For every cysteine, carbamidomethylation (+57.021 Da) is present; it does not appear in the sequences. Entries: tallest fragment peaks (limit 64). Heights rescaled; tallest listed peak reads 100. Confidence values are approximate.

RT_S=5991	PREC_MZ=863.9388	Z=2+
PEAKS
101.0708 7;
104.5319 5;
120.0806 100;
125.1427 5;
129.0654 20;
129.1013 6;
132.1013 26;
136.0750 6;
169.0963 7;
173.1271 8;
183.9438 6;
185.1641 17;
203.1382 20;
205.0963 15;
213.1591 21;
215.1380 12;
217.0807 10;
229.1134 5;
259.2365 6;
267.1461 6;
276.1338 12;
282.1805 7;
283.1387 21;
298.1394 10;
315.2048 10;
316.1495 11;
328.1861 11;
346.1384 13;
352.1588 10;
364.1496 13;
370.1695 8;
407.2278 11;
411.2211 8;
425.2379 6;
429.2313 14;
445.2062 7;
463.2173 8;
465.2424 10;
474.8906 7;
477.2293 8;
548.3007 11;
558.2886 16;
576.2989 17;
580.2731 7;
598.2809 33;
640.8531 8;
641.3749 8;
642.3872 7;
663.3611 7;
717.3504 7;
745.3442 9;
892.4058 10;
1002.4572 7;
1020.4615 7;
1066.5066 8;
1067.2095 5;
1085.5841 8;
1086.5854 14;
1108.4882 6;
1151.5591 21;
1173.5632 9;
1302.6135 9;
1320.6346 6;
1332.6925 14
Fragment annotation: y1 at 132.1013 | y2 at 203.1382 | y4 at 407.2278 | y11 at 1151.5591 | b2 at 213.1591 | b3 at 328.1861 | b4 at 429.2313 | b5 at 576.2989 | b11 at 1173.5632 | b12 at 1320.6346 | b4-H2O at 411.2211 | b5-H2O at 558.2886 | b12-H2O at 1302.6135 | a2 at 185.1641 | a5 at 548.3007 | int(FGA) at 276.1338 | int(PGQ) at 283.1387 | int(VDT-H2O) at 298.1394 | int(VDT) at 316.1495 | int(DTF-H2O) at 346.1384 | int(DTF) at 364.1496 | int(PGQS) at 370.1695 | int(VDTF) at 463.2173 | int(PGQSID) at 598.2809 | Q immonium at 101.0708 | F immonium at 120.0806
Match: LVDTFPGQSIDFFGAL [confident, 99%]
Modified residues: none | Error: +1.0 ppm | Neutral mass: 1725.863 Da | Residues the ladder does not order: L1-V2, P6-D11, F13-G14

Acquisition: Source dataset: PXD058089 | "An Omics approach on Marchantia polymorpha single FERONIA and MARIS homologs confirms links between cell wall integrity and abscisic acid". The sample analysed here came from Marchantia polymorpha. Recorded for this sample: run type: fraction series; material: thallus with rhizoids; pooled conditions: Tak-1, Tak-2, Mpfer-1, Mpmri-1; extract: strong cation exchange fractionation; fraction: SCX fraction 6. Protein digestion was performed with trypsin. Setup: Q Exactive Plus, HCD.